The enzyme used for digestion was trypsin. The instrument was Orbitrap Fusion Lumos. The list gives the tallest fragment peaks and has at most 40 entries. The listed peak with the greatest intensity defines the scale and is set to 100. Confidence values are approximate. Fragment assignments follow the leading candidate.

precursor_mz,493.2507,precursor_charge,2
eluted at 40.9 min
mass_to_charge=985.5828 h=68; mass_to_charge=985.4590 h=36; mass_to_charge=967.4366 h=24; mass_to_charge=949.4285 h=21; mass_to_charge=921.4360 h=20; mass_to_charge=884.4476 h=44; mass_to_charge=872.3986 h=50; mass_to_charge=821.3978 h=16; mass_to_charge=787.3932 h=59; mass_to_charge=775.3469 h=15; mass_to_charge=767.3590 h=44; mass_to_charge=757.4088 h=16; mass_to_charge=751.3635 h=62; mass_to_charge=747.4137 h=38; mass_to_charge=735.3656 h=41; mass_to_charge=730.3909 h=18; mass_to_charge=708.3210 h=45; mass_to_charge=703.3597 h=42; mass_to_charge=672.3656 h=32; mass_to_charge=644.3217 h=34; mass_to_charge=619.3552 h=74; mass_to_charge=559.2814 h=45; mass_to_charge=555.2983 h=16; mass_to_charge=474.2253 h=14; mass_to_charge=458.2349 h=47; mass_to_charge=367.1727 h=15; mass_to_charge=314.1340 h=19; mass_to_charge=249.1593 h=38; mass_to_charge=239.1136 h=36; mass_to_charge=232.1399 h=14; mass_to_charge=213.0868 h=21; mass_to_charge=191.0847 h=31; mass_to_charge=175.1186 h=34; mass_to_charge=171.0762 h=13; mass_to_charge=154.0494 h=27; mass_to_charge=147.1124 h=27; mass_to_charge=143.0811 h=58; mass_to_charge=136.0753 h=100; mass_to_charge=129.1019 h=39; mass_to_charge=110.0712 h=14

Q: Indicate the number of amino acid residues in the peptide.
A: 9 residues.

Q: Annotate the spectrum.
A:
175.1186  y1 +R
232.1399  y2 +G
458.2349  y4 +PE
559.2814  y5 +T
672.3656  y6 +I
787.3932  y7 +D
884.4476  y8 +P
314.1340  b3 +TPD

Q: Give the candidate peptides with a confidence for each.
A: TPDITPEGR
P(correct): 0.99

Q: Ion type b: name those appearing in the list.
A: b3.

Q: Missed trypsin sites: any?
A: None.